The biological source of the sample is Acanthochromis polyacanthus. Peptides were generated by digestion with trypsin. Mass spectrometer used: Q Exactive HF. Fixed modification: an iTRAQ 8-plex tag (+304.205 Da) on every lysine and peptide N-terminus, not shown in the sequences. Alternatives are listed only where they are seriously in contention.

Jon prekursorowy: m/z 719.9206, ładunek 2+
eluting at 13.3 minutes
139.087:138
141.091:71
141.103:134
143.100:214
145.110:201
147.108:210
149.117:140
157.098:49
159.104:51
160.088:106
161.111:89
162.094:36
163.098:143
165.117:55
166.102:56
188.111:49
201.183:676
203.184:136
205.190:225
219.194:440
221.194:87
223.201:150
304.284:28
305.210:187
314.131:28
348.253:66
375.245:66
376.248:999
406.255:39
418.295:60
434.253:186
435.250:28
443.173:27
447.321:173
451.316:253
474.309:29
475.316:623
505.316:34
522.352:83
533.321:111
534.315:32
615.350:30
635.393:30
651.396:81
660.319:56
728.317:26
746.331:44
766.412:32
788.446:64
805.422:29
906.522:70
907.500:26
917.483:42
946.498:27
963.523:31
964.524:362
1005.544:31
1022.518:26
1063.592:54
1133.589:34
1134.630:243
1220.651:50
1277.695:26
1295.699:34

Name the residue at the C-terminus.
K (lysine).

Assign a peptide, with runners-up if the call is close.
AVPTDEAK
Match probability: 99%

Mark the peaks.
451.32 y1
522.35 y2
651.40 y3
766.41 y4
964.52 y6
1063.59 y7
376.25 b1
475.32 b2
788.45 b5
917.48 b6
946.50 y6-H2O
348.25 a1
447.32 a2
314.13 internal-PTD
443.17 internal-PTDE
305.21 tag ion

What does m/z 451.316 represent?
mz=451.316; ion=y1; description=the last residue (K), charge 1+

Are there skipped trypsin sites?
No, none.

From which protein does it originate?
small monomeric GTPase (A0A3Q1GCJ1), residues 133 to 140 (not unique: other genes encoding it, 3).